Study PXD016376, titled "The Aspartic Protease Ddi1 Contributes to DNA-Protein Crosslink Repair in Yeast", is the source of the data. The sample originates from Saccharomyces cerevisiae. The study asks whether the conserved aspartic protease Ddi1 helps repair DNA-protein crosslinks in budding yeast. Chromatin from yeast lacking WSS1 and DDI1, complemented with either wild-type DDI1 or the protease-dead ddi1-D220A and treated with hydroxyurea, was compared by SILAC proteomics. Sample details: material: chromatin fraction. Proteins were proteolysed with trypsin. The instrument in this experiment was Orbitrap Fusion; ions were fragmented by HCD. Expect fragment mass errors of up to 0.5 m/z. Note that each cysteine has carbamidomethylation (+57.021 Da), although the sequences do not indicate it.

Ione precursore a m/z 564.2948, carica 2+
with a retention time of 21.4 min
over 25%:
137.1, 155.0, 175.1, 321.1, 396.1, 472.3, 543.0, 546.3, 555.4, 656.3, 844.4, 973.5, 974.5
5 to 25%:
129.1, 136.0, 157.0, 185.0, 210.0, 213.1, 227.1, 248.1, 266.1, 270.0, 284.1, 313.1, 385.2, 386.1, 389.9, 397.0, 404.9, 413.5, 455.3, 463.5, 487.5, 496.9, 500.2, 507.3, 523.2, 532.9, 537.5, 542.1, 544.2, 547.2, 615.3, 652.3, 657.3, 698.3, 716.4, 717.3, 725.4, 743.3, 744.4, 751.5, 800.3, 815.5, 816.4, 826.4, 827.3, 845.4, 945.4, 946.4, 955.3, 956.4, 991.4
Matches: {"R[Label:13C(6)15N(4)]NDFLSTEK[Label:13C(6)15N(2)]": "99%"}
Modifications: a heavy SILAC label on R1 and a heavy SILAC label on K9
Chemical formula: C35[13C]12H76N8[15N]6O17
Monoisotopic mass: 1126.5738 Da
Cleavages seen: 5 of 8
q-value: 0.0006
Protein: Protein CMS1 (CMS1, Q07897)
Organism: Saccharomyces cerevisiae
Residues whose order the peaks leave open: R1-D3, F4-L5
Identified fragments: 137.1 = y1-H2O; 155.0 = y1; 266.1 = y2-H2O; 284.1 = y2; 385.2 = y3; 396.1 = b3; 397.0 = b3 iso1; 472.3 = y4; 555.4 = precursor-H2O^2; 656.3 = b5; 657.3 = b5 iso1; 725.4 = b6-H2O; 743.3 = b6; 744.4 = b6 iso1; 826.4 = b7-H2O; 844.4 = b7; 845.4 = b7 iso1; 955.3 = b8-H2O; 973.5 = b8; 974.5 = b8 iso1